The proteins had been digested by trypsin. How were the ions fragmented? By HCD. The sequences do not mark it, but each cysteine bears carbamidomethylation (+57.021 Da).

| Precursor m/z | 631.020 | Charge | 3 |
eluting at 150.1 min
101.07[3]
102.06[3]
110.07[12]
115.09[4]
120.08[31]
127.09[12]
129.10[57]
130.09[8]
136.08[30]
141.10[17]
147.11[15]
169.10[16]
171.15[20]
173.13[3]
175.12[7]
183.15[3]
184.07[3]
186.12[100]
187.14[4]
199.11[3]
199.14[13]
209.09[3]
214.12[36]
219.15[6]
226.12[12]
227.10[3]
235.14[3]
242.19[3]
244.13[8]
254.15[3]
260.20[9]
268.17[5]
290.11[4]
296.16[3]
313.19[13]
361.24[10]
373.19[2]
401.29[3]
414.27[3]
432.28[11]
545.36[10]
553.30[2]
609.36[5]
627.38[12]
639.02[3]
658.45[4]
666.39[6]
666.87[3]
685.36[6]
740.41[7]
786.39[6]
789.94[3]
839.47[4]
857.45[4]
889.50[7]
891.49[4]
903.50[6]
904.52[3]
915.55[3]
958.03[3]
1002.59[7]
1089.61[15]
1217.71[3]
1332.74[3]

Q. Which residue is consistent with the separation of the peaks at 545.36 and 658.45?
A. The gap comes to 113.09. The residue that fits is leucine or isoleucine (L/I), residue mass 113.08.

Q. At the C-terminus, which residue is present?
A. Lysine (K).

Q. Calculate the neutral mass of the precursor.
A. 1890.038 Da, obtained as 3 × (m/z − 1.00728).

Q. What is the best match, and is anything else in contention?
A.
  NVVVFDKSSEQILATLK 0.99

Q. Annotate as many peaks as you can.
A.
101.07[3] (imm. Q)
102.06[3] (imm. E)
110.07[12] (n/a)
115.09[4] (n/a)
120.08[31] (imm. F)
127.09[12] (n/a)
129.10[57] (y1-H2O)
130.09[8] (y1-NH3)
136.08[30] (n/a)
141.10[17] (n/a)
147.11[15] (y1)
169.10[16] (n/a)
171.15[20] (internal VV-CO)
173.13[3] (n/a)
175.12[7] (n/a)
183.15[3] (n/a)
184.07[3] (n/a)
186.12[100] (a2)
187.14[4] (n/a)
199.11[3] (n/a)
199.14[13] (internal VV)
209.09[3] (n/a)
214.12[36] (b2)
219.15[6] (n/a)
226.12[12] (n/a)
227.10[3] (n/a)
235.14[3] (n/a)
242.19[3] (y2-H2O)
244.13[8] (internal DK)
254.15[3] (n/a)
260.20[9] (y2)
268.17[5] (n/a)
290.11[4] (n/a)
296.16[3] (b3-NH3)
313.19[13] (b3)
361.24[10] (y3)
373.19[2] (n/a)
401.29[3] (n/a)
414.27[3] (y4-H2O)
432.28[11] (y4)
545.36[10] (y5)
553.30[2] (n/a)
609.36[5] (y11++)
627.38[12] (n/a)
639.02[3] (n/a)
658.45[4] (y6)
666.39[6] (n/a)
666.87[3] (y12++)
685.36[6] (n/a)
740.41[7] (y13++)
786.39[6] (n/a)
789.94[3] (y14++)
839.47[4] (y15++)
857.45[4] (n/a)
889.50[7] (n/a)
891.49[4] (n/a)
903.50[6] (n/a)
904.52[3] (n/a)
915.55[3] (y8)
958.03[3] (n/a)
1002.59[7] (y9)
1089.61[15] (y10)
1217.71[3] (y11)
1332.74[3] (y12)

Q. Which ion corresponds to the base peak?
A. Identity of m/z 186.12: a2 - the first 2 residues (NV), charge 1+, minus CO.

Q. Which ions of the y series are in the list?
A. y1, y2, y3, y4, y5, y6, y8, y9, y10, y11, y12, y13, y14 and y15.

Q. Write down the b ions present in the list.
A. b2 and b3.

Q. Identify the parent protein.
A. Pre-mRNA-processing factor 19 (PRPF19, Q9UMS4), residues 245 to 261.